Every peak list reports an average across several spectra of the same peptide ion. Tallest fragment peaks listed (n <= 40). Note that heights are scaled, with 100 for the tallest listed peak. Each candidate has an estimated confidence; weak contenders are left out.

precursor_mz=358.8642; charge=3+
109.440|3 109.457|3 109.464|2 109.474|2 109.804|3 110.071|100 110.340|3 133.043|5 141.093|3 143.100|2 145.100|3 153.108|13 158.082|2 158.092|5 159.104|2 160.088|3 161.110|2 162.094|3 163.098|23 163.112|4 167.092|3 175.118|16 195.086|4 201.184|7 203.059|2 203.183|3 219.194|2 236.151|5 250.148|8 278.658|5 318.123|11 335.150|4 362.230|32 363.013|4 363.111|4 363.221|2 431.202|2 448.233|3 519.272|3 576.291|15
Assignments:
- immonium H, 110.071
- immonium C(cam), 133.043
- y1-NH3, 158.092
- internal HG-CO, 167.092
- y1, 175.118
- internal HG, 195.086
- b2++, 250.148
- b3++, 278.658
- y2-NH3, 318.123
- y2, 335.150
- b1, 362.230
- y3-NH3, 431.202
- y3, 448.233
- y4, 519.272
- y5, 576.291
Proposed peptide: [iTRAQ8plex]-GHGALC[Carbamidomethyl]R
ID confidence: 0.99
Modified residues: an iTRAQ 8-plex tag on the N-terminus and carbamidomethylation on C6
Formula: C37[13C]7H75N16[15N]O12S
Matched intensity: 67%
Bonds covered: 6 of 6
From protein: Probable glutamyl endopeptidase, chloroplastic (GEP, Q8VZF3)

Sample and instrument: Species of origin: Arabidopsis thaliana. Frag. method: HCD.